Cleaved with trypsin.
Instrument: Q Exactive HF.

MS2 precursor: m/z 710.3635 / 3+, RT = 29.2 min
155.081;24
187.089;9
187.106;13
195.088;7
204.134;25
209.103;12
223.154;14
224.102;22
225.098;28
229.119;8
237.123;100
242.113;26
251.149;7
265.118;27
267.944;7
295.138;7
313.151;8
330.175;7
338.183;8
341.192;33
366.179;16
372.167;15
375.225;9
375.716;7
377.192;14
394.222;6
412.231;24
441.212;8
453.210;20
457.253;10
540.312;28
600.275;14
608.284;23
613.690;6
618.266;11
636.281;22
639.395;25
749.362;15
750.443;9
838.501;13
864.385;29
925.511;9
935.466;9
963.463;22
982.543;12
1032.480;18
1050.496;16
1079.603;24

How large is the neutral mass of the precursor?
It comes to 2128.069 Da, via (m/z − 1.00728) × 3.

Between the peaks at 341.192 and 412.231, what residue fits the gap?
The residue mass of alanine (A) is 71.037, which matches the gap of 71.039.

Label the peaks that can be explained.
| m/z | ion |
|---|---|
| 204.134 | y(2) |
| 341.192 | y(3) |
| 412.231 | y(4) |
| 639.395 | y(6) |
| 838.501 | y(8) |
| 925.511 | y(9) |
| 982.543 | y(10) |
| 1079.603 | y(11) |
| 540.312 | y(11)^2 |
| 265.118 | b(2) |
| 636.281 | b(5) |
| 749.362 | b(6) |
| 864.385 | b(7) |
| 963.463 | b(8) |
| 1050.496 | b(9) |
| 187.106 | y(2)-NH3 |
| 394.222 | y(4)-H2O |
| 375.716 | y(7)-NH3^2 |
| 618.266 | b(5)-H2O |
| 366.179 | b(6)-H2O^2 |
| 1032.480 | b(9)-H2O |
| 237.123 | a(2) |
| 608.284 | a(5) |
| 935.466 | a(8) |
| 155.081 | internal PG |
| 195.088 | internal HG |
| 209.103 | internal AH |
| 223.154 | internal HI-CO |
| 224.102 | internal SPG-H2O |
| 225.098 | internal SH |
| 229.119 | internal ID |
| 242.113 | internal SPG |
| 251.149 | internal HI |
| 313.151 | internal PGSA |
| 338.183 | internal SHI |
| 372.167 | internal FSH |
| 441.212 | internal PGSAQ |
| 453.210 | internal SHID |

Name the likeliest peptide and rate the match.
TYFSHIDVSPGSAQVKAHGK
Match probability: 99%
Close rivals: n/a